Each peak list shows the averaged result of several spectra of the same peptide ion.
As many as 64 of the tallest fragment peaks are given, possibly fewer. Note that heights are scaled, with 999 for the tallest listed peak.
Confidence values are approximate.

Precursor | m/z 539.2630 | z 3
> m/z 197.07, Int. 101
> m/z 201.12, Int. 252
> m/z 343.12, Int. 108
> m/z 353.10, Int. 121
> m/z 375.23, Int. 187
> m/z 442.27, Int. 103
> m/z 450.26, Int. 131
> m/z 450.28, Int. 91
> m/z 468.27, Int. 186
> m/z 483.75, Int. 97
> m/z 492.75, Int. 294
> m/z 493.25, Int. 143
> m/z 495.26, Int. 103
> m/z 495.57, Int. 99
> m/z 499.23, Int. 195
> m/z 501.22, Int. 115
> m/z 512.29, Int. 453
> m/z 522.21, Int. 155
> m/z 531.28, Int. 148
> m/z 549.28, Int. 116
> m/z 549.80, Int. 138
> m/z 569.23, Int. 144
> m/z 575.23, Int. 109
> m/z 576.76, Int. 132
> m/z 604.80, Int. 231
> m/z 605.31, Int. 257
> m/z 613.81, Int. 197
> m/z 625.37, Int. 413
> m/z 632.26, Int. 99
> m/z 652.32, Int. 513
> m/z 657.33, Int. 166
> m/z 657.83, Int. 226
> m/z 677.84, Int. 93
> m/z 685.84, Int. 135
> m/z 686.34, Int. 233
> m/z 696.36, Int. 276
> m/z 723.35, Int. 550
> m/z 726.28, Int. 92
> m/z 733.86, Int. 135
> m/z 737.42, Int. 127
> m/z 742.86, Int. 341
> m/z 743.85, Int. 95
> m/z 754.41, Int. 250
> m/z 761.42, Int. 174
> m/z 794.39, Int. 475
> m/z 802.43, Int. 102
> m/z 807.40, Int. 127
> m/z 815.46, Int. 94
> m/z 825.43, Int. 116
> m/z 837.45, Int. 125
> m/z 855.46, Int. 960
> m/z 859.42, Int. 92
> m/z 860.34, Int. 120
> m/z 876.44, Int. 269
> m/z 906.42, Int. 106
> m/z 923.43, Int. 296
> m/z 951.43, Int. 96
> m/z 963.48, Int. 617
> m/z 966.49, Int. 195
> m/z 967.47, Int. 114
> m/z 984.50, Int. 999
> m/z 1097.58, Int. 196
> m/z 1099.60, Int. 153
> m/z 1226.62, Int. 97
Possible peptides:
- MNGSEIETEIHSLR [0.99]
Modified residues: none | Formula: C66H110N20O25S | Calculated monoisotopic mass: 1614.7672 Da | Intensity explained: 49% | Order not shown by the fragments: S12-R14
Matched peaks: 375.23 y3 | 512.29 y4 | 625.37 y5 | 754.41 y6 | 855.46 y7 | 984.50 y8 | 492.75 y8²⁺ | 1097.58 y9 | 1226.62 y10 | 613.81 y10²⁺ | 657.33 y11²⁺ | 685.84 y12²⁺ | 742.86 y13²⁺ | 495.57 y13³⁺ | 632.26 b6 | 495.26 y4-NH3 | 837.45 y7-H2O | 966.49 y8-H2O | 967.47 y8-NH3 | 483.75 y8-H2O²⁺ | 604.80 y10-H2O²⁺ | 733.86 y13-H2O²⁺ | 201.12 int(SL) | 493.25 y8²⁺+i | 605.31 y10-H2O²⁺+i | 657.83 y11²⁺+i

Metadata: The specimen is from Zea mays. Fragmentation: CID.